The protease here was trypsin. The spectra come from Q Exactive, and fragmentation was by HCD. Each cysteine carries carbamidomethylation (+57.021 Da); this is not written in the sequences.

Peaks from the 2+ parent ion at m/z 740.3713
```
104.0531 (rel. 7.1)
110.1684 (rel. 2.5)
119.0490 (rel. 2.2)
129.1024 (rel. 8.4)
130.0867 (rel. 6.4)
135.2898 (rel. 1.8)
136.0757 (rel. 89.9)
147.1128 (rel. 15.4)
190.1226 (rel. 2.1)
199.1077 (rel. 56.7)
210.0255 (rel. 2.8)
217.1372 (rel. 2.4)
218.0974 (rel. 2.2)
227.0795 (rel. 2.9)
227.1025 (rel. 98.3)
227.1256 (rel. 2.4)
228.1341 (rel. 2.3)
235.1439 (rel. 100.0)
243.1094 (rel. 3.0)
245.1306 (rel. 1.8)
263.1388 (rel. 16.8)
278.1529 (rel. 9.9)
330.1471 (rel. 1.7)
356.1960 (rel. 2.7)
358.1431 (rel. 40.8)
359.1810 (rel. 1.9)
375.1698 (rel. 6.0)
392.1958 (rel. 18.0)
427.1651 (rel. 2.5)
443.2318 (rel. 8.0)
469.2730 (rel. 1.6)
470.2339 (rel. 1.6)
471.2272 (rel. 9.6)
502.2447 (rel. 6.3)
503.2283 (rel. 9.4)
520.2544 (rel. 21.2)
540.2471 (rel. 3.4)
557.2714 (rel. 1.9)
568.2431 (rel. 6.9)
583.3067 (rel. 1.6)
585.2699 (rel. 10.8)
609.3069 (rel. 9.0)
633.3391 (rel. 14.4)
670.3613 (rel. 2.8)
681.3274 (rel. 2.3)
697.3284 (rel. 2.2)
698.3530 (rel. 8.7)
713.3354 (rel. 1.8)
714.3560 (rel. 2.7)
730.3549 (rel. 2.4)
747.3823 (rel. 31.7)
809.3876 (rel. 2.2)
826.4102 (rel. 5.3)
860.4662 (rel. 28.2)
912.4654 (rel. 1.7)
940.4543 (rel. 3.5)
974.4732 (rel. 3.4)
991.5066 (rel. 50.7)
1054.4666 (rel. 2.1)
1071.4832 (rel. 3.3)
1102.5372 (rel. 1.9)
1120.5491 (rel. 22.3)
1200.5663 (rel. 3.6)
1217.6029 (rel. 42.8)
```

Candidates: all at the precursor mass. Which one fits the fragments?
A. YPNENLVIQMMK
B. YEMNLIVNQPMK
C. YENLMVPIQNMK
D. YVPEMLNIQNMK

D
The b and y ions that match come to 3 for A, 2 for B, 5 for C and 12 for D.

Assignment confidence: 0.99
Peak assignments:
104.0531 imm(M)
129.1024 y1-18
130.0867 y1-17
136.0757 imm(Y)
147.1128 y1
199.1077 int(PE-28)
227.1025 int(PE)
228.1341 int(LN)
235.1439 a2
243.1094 int(QN)
245.1306 b2-18
263.1388 b2
278.1529 y2
356.1960 int(NIQ)
358.1431 int(PEM)
375.1698 y3-17
392.1958 y3
470.2339 int(NIQN)
471.2272 b4-18
502.2447 y4-18
503.2283 y4-17
520.2544 y4
585.2699 int(PEMLN)
609.3069 y10^2
633.3391 y5
698.3530 int(PEMLNI)
730.3549 y6-17
747.3823 y6
860.4662 y7
974.4732 y8-17
991.5066 y8
1102.5372 y9-18
1120.5491 y9
1200.5663 y10-17
1217.6029 y10